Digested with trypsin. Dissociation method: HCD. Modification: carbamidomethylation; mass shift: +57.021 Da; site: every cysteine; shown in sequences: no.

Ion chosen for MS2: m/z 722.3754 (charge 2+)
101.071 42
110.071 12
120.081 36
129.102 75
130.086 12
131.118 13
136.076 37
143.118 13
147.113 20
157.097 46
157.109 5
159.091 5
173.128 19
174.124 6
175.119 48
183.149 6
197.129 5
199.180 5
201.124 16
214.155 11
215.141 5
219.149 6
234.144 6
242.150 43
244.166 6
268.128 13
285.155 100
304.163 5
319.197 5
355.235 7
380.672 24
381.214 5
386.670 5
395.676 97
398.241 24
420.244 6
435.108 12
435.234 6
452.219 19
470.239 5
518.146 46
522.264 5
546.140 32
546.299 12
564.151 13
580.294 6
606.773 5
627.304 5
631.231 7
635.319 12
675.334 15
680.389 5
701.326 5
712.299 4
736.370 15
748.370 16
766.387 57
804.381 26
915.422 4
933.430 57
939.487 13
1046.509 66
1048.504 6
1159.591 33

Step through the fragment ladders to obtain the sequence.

From precursor m/z 722.3754 and charge 2+, the neutral mass comes to 1442.736 Da.

y fragments, read from the C-terminus, starting with one water and one proton (19.018):
y1 175.119: +156.101 = R
y2 304.163: +129.044 = E
y4 546.299: +242.136 = tentatively E + L/I, or K + N, order unknown
y5 675.334: +129.035 = E
y6 804.381: +129.047 = E
y7 933.430: +129.049 = E
y8 1046.509: +113.079 = L/I
y9 1159.591: +113.082 = L/I
From the last y ion to the intact peptide (MH+): 284.15 = tentatively Q + R, order unknown

b series, reading in from the N-terminus, initial value a proton (1.007):
b ion 157.097: +156.090 = tentatively R, or G + V, order unknown
b ion 285.155: +128.058 = Q
b ion 398.241: +113.086 = L/I

These singly charged ions give only part of the sequence: [gap 156.090]QLLEEE[gap 242.136]ER. Any L could be I.

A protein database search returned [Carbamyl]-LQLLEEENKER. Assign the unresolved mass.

156.090 Da is [Carbamyl]-L, whose residues add up to 156.090.
242.136 Da is NK, whose residues add up to 242.138.
The whole peptide comes to 1442.737 Da, against 1442.736 measured.

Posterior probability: 0.99
Interpreted peaks:
  101.07 imm Q
  129.10 a1
  157.10 b1
  157.11 y1-H2O
  175.12 y1
  214.16 internal QL-CO
  242.15 internal QL
  268.13 b2-NH3
  285.16 b2
  304.16 y2
  355.24 internal QLL
  381.21 b3-NH3
  398.24 b3
  546.30 y4
  580.29 y9^2+
  635.32 b10^2+
  675.33 y5
  804.38 y6
  915.42 y7-H2O
  933.43 y7
  1046.51 y8
  1159.59 y9